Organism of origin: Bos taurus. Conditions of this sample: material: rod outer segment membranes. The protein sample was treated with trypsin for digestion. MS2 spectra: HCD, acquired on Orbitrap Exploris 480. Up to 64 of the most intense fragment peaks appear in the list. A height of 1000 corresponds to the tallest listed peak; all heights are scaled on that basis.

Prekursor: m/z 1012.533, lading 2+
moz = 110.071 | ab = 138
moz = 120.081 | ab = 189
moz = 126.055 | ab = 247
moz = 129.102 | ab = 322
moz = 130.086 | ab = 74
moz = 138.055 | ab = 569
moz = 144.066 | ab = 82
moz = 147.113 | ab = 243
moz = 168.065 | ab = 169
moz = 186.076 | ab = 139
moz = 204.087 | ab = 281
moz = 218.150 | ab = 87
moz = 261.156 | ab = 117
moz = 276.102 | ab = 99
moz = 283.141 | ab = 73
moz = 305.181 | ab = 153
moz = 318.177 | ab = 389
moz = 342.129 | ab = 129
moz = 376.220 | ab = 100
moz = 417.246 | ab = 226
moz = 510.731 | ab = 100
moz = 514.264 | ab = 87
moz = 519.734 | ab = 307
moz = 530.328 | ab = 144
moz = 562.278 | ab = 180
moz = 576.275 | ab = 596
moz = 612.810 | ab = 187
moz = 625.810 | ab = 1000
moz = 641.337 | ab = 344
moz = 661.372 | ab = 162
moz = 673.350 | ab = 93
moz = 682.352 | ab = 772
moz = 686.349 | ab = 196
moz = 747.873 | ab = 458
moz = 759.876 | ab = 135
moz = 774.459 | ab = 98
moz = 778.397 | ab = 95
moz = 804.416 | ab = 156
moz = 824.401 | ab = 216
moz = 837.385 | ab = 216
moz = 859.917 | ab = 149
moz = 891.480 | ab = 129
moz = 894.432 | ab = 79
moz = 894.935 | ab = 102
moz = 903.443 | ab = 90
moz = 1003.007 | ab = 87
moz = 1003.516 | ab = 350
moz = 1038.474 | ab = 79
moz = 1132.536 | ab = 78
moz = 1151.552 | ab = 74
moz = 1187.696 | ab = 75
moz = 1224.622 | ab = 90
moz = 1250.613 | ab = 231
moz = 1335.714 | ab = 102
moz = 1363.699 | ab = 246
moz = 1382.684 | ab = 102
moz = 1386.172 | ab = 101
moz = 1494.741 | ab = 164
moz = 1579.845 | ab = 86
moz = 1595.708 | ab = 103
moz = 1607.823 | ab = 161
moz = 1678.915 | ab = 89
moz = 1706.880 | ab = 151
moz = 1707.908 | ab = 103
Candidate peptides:
1. ELRDHADSNIVIMLVGNK | 0.95
Modifications: none; Chemical formula: C86H146N26O28S; Monoisotopic mass: 2023.0521 Da; Bonds covered: 11 of 17; Precursor neutral mass: 2023.051 Da
Peaks accounted for: 110.071 (immonium H), 129.102 (y1-H2O), 130.086 (y1-NH3), 147.113 (y1), 261.156 (y2), 318.177 (y3), 417.246 (y4), 510.731 (b9-H2O²⁺), 514.264 (b4), 519.734 (b9²⁺), 530.328 (y5), 576.275 (b10²⁺), 625.810 (b11²⁺), 661.372 (y6), 673.350 (b12-H2O²⁺), 682.352 (b12²⁺), 747.873 (b13²⁺), 774.459 (y7), 804.416 (b14²⁺), 837.385 (b7), 1151.552 (b10), 1250.613 (b11), 1363.699 (b12), 1494.741 (b13), 1607.823 (b14), 1706.880 (b15)